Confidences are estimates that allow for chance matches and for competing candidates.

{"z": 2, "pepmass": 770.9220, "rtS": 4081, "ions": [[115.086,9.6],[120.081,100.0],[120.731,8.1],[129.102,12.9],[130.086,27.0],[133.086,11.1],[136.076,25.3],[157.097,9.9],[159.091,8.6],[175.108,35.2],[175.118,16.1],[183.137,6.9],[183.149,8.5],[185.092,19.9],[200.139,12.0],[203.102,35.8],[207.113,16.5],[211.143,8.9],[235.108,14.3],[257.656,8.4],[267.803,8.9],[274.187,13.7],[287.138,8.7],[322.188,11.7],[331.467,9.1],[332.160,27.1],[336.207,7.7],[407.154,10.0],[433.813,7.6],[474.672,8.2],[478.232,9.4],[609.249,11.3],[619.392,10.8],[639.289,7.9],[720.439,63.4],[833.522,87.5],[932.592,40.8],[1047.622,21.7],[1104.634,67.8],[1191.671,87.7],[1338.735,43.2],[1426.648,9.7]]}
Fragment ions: 120.08: Imm-F; 175.11: a2; 175.12: y1; 185.09: b2-H2O; 203.10: b2; 207.11: int FS-CO; 235.11: int FS; 322.19: y2; 332.16: b3-H2O; 407.15: int FSGD; 609.25: b6; 619.39: y5; 720.44: y6; 833.52: y7; 932.59: y8; 1047.62: y9; 1104.63: y10; 1191.67: y11; 1338.74: y12
Proposed peptide: TTFSGDVITALLFR
Certainty: 0.99
Modifications: none | Chemical formula: C71H113N17O21 | Monoisotopic mass: 1539.8297 Da | Cleavages seen: 10 of 13 | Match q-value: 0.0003

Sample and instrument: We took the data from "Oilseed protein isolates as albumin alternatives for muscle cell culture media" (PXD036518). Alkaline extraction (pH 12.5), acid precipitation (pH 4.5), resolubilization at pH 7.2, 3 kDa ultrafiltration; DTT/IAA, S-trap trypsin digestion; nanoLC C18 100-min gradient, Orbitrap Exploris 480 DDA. Digestion of the proteins employed trypsin. Precursors were fragmented using HCD; instrument: Orbitrap Exploris 480.